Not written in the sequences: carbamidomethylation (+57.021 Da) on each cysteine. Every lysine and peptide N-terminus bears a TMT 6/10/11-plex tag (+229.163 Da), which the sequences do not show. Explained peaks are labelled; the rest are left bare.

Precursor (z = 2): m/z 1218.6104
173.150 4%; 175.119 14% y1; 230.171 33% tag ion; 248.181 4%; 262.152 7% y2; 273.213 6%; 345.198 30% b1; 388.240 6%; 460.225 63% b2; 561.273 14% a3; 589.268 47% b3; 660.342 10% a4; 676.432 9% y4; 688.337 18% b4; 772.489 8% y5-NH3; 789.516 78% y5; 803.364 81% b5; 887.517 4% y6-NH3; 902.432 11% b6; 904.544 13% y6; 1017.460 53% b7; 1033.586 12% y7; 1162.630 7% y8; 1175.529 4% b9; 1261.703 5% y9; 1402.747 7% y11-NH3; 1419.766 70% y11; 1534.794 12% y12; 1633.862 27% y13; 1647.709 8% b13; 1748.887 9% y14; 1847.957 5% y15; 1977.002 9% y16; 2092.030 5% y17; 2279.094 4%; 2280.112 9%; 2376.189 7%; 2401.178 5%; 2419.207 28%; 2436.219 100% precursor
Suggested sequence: DDEVDVDGTVEEDLGKSR, 0.99
Calculated monoisotopic mass: 2435.2069 Da
Precursor mass error: -0.3 ppm
Share of listed intensity explained: 91%
Cleavages seen: 15 of 17
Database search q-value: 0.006
Source protein: Endoplasmin (HSP90B1, P14625)
Location: 22-39
Taxon: Homo sapiens
Precursor neutral mass: 2435.206 Da
Cleavage: one end was not made by the enzyme

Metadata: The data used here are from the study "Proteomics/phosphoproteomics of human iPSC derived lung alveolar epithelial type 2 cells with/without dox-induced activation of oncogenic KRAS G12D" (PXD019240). In terms of species, the sample is from Homo sapiens. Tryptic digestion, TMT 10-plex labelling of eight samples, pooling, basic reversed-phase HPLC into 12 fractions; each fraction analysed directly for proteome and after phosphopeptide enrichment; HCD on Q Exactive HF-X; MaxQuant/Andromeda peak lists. Experimental condition: strain: iPSC line with NKX2-1 GFP and SFTPC tdTomato reporters; material: iPSC-derived alveolar epithelial type 2 cells; genotype: doxycycline-inducible KRAS G12D in AAVS1; extract: whole proteome; tmt mix: doxycycline vs vehicle. The peptides come from proteins digested with trypsin. The peptides were measured on Q Exactive HF-X. The peak lists were processed by MaxQuant, which moves fragments of known charge to their 1+ m/z.